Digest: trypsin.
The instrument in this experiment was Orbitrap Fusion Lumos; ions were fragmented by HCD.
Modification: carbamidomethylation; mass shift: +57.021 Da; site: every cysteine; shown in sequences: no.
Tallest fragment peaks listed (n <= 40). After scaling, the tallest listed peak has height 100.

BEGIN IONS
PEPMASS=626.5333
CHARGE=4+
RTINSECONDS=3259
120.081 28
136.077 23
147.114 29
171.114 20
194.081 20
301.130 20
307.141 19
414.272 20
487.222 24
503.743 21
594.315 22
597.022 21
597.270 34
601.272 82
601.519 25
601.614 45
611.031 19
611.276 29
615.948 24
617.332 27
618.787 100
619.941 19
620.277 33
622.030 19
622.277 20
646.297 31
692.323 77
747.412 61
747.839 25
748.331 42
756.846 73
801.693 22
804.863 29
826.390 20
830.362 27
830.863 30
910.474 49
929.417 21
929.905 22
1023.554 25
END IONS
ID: TPYHFPTM[+15.9949]EFTENNDRTVCK, 90%
Modified residues: oxidation on M8 | Molecular formula: C108H159N29O36S2 | Mass error: +3.9 ppm | Bonds covered: 9 of 19 | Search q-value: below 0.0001 | Measured neutral mass: 2502.104 Da | Order taken from the database: P2-F5, P6-T7, T11-E12, N13-V18
Ion assignments:
618.787,y10++
601.272,y19++++
692.323,y11++
756.846,y12++
748.331,y12-NH3++
620.277,y15+++ 13C
646.297,b5
830.863,y13++ 13C
147.114,y1
120.081,immonium F
830.362,y13++
747.839,y12-H2O++
601.519,y19++++ 13C
487.222,b8-H2O++
136.077,immonium Y
503.743,y8++
929.417,y15++
171.114,a2
301.130,int(YH)
826.390,b7-H2O
622.277,precursor-NH3++++
622.030,precursor-H2O++++
307.141,y2
619.941,y15+++
Another precursor seems to contribute: ETLYSVM[+15.9949]PGLK (2+), giving y4 414.272, y7 747.412, y8 910.474, y9 1023.554